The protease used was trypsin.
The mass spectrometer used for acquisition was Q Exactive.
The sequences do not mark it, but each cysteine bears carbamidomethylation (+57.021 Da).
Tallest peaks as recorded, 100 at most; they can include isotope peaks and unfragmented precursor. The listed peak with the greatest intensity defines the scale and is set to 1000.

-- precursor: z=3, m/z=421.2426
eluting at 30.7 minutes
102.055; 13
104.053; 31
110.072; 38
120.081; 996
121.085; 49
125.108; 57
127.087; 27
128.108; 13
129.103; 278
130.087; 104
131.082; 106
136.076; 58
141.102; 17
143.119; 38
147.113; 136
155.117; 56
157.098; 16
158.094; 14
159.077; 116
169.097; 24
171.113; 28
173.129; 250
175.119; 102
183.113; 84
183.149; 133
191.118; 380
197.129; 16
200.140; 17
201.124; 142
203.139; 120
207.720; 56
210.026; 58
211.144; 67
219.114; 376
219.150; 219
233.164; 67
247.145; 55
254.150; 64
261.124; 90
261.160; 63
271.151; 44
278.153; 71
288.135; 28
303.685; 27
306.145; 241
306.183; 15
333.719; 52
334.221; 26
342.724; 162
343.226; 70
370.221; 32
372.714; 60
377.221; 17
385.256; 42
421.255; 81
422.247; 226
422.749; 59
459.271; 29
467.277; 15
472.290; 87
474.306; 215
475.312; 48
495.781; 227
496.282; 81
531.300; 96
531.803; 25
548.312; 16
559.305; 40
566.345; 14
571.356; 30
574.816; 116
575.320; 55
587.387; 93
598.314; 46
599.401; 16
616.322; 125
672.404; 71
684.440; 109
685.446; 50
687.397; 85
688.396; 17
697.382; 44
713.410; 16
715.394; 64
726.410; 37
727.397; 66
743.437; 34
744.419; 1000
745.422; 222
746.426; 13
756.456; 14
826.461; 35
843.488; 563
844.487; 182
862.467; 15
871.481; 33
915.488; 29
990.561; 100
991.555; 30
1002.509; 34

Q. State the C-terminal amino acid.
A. Lysine, written K.

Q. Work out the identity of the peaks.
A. 744.419 y7, 120.081 imm. F, 843.488 y8, 191.118 int. AF-CO, 219.114 int. AF, 129.103 y1-H2O, 173.129 a2, 306.145 int. SAF, 495.781 y9^2, 745.422 y7 13C, 219.150 int. FV-CO, 844.487 y8 13C, 201.124 b2, 147.113 y1, 574.816 y11^2, 159.077 int. SA, 131.082 int. SA-CO, 130.087 y1-NH3, 990.561 y9, 531.300 y10^2, 261.124 y2-NH3, 687.397 y6, 183.113 b2-H2O, 496.282 y9^2 13C, 278.153 y2, 727.397 y7-NH3, 254.150 b3-H2O, 372.714 y7^2, 575.320 y11^2 13C, 247.145 int. FV, 121.085 imm. F 13C, 271.151 int. GGR, 826.461 y8-NH3, 370.221 int. VGGR, 104.053 imm. M, 288.135 int. SAF-H2O, 531.803 y10^2 13C, 377.221 y3, 688.396 y6 13C, 197.129 int. PV, 157.098 int. VG, 746.426 y7 13C2

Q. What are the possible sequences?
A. LSAFVGGRPVMK (high, 99%)
Probably mixed in: VATVSLPR/2 at m/z 421.76, with 171.113 b2, 175.119 y1, 385.256 y3, 472.290 y4, 571.356 y5, 672.404 y6, 743.437 y7